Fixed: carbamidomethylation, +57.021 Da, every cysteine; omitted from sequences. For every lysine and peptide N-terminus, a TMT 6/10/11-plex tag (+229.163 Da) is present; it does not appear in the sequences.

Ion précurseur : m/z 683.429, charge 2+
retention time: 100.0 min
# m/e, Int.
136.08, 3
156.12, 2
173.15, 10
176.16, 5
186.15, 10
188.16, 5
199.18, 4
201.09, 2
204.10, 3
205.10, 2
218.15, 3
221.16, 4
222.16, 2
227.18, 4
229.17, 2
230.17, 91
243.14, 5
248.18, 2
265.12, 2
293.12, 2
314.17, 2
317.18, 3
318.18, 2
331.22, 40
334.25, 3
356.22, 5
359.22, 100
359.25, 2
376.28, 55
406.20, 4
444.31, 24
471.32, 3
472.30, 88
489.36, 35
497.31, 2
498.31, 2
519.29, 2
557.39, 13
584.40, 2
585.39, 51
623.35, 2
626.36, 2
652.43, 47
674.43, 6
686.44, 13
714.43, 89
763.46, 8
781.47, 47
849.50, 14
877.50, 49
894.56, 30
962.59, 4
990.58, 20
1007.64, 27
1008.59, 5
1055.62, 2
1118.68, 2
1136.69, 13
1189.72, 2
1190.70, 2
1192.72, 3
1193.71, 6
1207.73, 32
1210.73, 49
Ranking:
#1 ELIEYLK (confidence 0.60)
#2 EIIEYLK (confidence 0.40)
Mass alone cannot separate the I and L versions.
Precursor neutral mass: 1364.843 Da
Peak annotations, assuming the first: Y immonium = 136.08 | internal LI-CO = 199.18 | internal LI = 227.18 | tag ion = 230.17 | internal IE = 243.14 | internal EY-CO = 265.12 | internal EY = 293.12 | a1 = 331.22 | internal LIE = 356.22 | b1 = 359.22 | y1-NH3 = 359.25 | y1 = 376.28 | internal IEY = 406.20 | a2 = 444.31 | b2 = 472.30 | y2 = 489.36 | internal LIEY = 519.29 | a3 = 557.39 | b3 = 585.39 | y3 = 652.43 | p-H2O++ = 674.43 | a4 = 686.44 | b4 = 714.43 | y4-H2O = 763.46 | y4 = 781.47 | a5 = 849.50 | b5 = 877.50 | y5 = 894.56 | a6 = 962.59 | b6 = 990.58 | y6 = 1007.64

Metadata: The biological material was derived from Desulfitobacterium hafniense DCB-2. Recorded for this sample: strain: DCB-2; material: cells; extract: OFF-Gel peptide fraction; fraction: 02. Proteins were digested with trypsin. Precursors were fragmented using HCD; instrument: Orbitrap Fusion Lumos.